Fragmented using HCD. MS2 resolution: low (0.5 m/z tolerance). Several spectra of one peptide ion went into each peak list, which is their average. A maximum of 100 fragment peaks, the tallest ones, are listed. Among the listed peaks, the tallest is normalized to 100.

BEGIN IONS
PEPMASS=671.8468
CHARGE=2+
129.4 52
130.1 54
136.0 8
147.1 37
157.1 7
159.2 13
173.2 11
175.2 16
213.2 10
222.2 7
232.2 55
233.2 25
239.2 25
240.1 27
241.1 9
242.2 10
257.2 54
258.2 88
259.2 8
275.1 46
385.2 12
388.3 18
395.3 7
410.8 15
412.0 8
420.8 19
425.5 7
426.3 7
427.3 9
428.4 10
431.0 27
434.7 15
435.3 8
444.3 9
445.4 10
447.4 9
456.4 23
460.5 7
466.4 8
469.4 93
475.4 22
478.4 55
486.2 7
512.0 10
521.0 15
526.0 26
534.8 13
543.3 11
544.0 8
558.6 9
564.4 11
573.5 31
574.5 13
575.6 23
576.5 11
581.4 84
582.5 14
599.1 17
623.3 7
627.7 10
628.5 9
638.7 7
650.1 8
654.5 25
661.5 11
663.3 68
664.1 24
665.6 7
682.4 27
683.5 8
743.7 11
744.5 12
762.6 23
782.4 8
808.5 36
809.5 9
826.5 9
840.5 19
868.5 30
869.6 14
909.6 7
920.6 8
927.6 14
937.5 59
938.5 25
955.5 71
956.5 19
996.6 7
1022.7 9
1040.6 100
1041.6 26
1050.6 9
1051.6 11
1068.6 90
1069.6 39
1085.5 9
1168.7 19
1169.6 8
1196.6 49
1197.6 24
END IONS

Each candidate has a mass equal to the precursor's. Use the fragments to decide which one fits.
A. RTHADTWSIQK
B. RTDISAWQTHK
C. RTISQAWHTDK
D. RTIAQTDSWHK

A: RTHADTWSIQK. Counting the matched b and y ions gives 21 for A, 9 for B, 6 for C and 6 for D.

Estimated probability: 99%
Fragment annotation: [(1068.6, "b9"), (258.2, "b2"), (581.4, "b5"), (955.5, "b8"), (663.3, "p-H2O²⁺"), (937.5, "b8-H2O"), (478.4, "b8²⁺"), (257.2, "y2-H2O"), (1196.6, "b10"), (275.1, "y2"), (1069.6, "b9 iso1"), (147.1, "y1"), (868.5, "b7"), (240.1, "b2-H2O"), (682.4, "b6"), (1197.6, "b10 iso1"), (762.6, "y6"), (475.4, "y4"), (840.5, "a7"), (956.5, "b8 iso1"), (388.3, "y3"), (869.6, "b7 iso1"), (582.5, "b5 iso1"), (159.2, "Imm-W"), (1051.6, "b9-NH3"), (661.5, "y5"), (543.3, "y9²⁺"), (1085.5, "y9"), (1050.6, "b9-H2O"), (466.4, "b4"), (683.5, "b6 iso1"), (395.3, "b3")]